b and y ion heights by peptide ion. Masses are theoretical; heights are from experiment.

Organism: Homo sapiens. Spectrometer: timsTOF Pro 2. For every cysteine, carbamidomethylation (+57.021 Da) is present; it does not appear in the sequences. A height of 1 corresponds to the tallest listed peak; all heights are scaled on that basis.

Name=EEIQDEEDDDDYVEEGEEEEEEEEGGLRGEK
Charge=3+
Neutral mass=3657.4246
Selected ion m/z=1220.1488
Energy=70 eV
259.092 1.000 "b2";
330.195 0.083 "y6++";
333.177 0.153 "y3";
358.706 0.066 "y7++";
372.177 0.213 "b3";
423.227 0.101 "y8++";
487.749 0.073 "y9++";
489.278 0.243 "y4";
500.235 0.111 "b4";
552.270 0.094 "y10++";
602.362 0.232 "y5";
615.262 0.213 "b5";
616.791 0.154 "y11++";
659.383 0.216 "y6";
681.313 0.118 "y12++";
716.405 0.604 "y7";
744.305 0.194 "b6";
745.834 0.170 "y13++";
810.355 0.232 "y14++";
845.448 0.444 "y8";
873.347 0.120 "b7";
874.876 0.069 "y15++";
903.387 0.227 "y16++";
967.909 0.192 "y17++";
974.490 0.272 "y9";
988.374 0.059 "b8";
1032.430 0.302 "y18++";
1081.964 0.109 "y19++";
1103.401 0.051 "b9";
1103.533 0.327 "y10";
1163.496 0.113 "y20++";
1218.428 0.121 "b10";
1221.009 0.105 "y21++";
1232.575 0.145 "y11";
1278.523 0.243 "y22++";
1333.455 0.076 "b11";
1336.036 0.146 "y23++";
1361.618 0.101 "y12";
1393.550 0.214 "y24++";
1458.071 0.230 "y25++";
1490.661 0.039 "y13";
1496.518 0.079 "b12";
1522.592 0.200 "y26++";
1580.106 0.240 "y27++";
1595.587 0.014 "b13";
1619.703 0.052 "y14";
1644.135 0.091 "y28++";
1663.635 0.061 "b28++";
1692.146 0.014 "b29++";
1700.677 0.084 "y29++";
1724.629 0.054 "b14";
1748.746 0.050 "y15";
1756.667 0.044 "b30++";
1805.767 0.027 "y16";
1853.672 0.038 "b15";
1910.693 0.034 "b16";
1934.810 0.034 "y17"
END

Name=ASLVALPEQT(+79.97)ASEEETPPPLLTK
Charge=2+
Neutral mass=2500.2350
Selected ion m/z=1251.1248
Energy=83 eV
248.160 0.365 "y2";
272.160 0.455 "b3";
361.245 0.399 "y3";
371.229 0.343 "b4";
442.266 0.348 "b5";
555.350 0.264 "b6";
571.381 0.545 "y5";
668.434 0.713 "y6";
765.487 1.000 "y7";
781.445 0.135 "b8";
866.535 0.376 "y8";
909.504 0.141 "b9";
1090.518 0.152 "b10";
1124.620 0.129 "y10";
1377.630 0.270 "b13";
1592.745 0.051 "y14";
1635.715 0.124 "b15";
1720.804 0.191 "y15";
1736.763 0.062 "b16";
1946.899 0.360 "y17"
END

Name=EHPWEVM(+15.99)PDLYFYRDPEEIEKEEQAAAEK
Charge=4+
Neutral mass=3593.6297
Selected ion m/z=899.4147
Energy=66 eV
267.109 1.000 "b2";
276.155 0.230 "y2";
347.193 0.540 "y3";
364.162 0.500 "b3";
418.230 0.750 "y4";
463.197 1.000 "b7++";
489.267 0.580 "y5";
502.256 0.910 "y9++";
550.241 0.240 "b4";
569.237 0.490 "b9++";
625.779 0.780 "b10++";
679.283 0.400 "b5";
687.841 0.620 "y12++";
707.311 0.750 "b11++";
746.368 0.300 "y7";
778.352 0.470 "b6";
800.889 0.680 "y14++";
858.402 0.540 "y15++";
875.411 0.460 "y8";
925.387 0.560 "b7";
940.427 0.670 "b14++";
997.941 0.280 "b15++";
1003.505 0.770 "y9";
1017.984 0.540 "y17++";
1091.519 0.420 "y18++";
1110.988 0.620 "b17++";
1132.548 0.280 "y10";
1175.510 0.520 "b18++";
1229.592 0.540 "y20++";
1296.573 0.320 "b20++";
1335.632 0.580 "y22++";
1409.150 0.710 "y23++";
1503.717 0.250 "y13";
1616.245 0.230 "y26++"
END

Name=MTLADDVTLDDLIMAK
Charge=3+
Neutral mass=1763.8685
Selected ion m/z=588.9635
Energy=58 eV
218.150 1.000 "y2";
233.095 0.881 "b2";
346.180 0.951 "b3";
349.190 0.970 "y3";
417.217 0.505 "b4";
462.274 0.733 "y4";
532.244 0.346 "b5";
575.359 0.198 "y5";
647.271 0.871 "b6";
690.385 0.812 "y6";
805.412 0.673 "y7";
918.496 0.644 "y8";
1019.544 0.337 "y9";
1419.704 0.218 "y13"
END

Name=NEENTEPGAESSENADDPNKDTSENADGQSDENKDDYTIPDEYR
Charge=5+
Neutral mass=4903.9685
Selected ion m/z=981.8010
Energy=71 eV
244.093 0.744 "b2";
338.182 0.453 "y2";
373.135 0.539 "b3";
467.225 1.000 "y3";
487.178 0.359 "b4";
582.252 0.786 "y4";
588.226 0.419 "b5";
679.305 0.453 "y5";
717.269 0.291 "b6";
792.389 0.282 "y6";
829.371 0.556 "y13++";
942.380 0.573 "b9";
1056.500 0.350 "y8";
1171.527 0.556 "y9";
1286.554 0.222 "y10"
END

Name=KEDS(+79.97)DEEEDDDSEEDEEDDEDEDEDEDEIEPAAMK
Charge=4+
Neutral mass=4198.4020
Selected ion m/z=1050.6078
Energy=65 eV
258.145 0.129 "b2";
259.144 0.130 "y5++";
278.153 0.272 "y2";
328.102 0.072 "b5++";
349.190 0.357 "y3";
373.172 0.104 "b3";
380.207 0.069 "y7++";
392.623 0.088 "b6++";
420.228 0.260 "y4";
502.242 0.183 "y9++";
517.280 1.000 "y5";
521.666 0.106 "b8++";
540.170 0.121 "b4";
566.763 0.096 "y10++";
579.180 0.135 "b9++";
624.277 0.138 "y11++";
636.693 0.116 "b10++";
646.323 0.664 "y6";
655.197 0.108 "b5";
688.798 0.124 "y12++";
694.206 0.095 "b11++";
737.722 0.100 "b12++";
759.407 0.510 "y7";
784.240 0.212 "b6";
802.244 0.130 "b13++";
866.765 0.093 "b14++";
888.450 0.248 "y8";
913.282 0.336 "b7";
924.279 0.100 "b15++";
1003.477 0.228 "y9";
1042.325 0.085 "b8";
1047.894 0.095 "y18++";
1053.321 0.053 "b17++";
1110.835 0.085 "b18++";
1112.416 0.199 "y19++";
1132.519 0.122 "y10";
1157.352 0.104 "b9";
1168.348 0.069 "b19++";
1232.869 0.082 "b20++";
1234.450 0.119 "y21++";
1247.546 0.074 "y11";
1272.379 0.082 "b10";
1290.383 0.064 "b21++";
1298.972 0.092 "y22++";
1354.904 0.087 "b22++";
1363.493 0.080 "y23++";
1376.589 0.031 "y12";
1387.406 0.170 "b11";
1407.009 0.093 "y24++";
1412.418 0.108 "b23++";
1474.438 0.084 "b12";
1476.939 0.077 "b24++";
1491.616 0.146 "y13";
1534.452 0.084 "b25++";
1579.550 0.092 "y27++";
1598.974 0.103 "b26++";
1603.480 0.066 "b13";
1620.658 0.056 "y14";
1656.487 0.117 "b27++";
1721.008 0.113 "b28++";
1732.523 0.019 "b14";
1735.685 0.092 "y15";
1777.551 0.053 "b29++";
1842.072 0.051 "b30++";
1847.550 0.031 "b15";
1976.592 0.051 "b16"
END

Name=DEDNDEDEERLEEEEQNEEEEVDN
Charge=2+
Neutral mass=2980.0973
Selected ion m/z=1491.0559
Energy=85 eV
245.077 0.634 "b2";
248.088 0.861 "y2";
360.104 1.000 "b3";
474.147 0.664 "b4";
476.199 0.376 "y4";
589.174 0.584 "b5";
1492.556 0.495 "y12"
END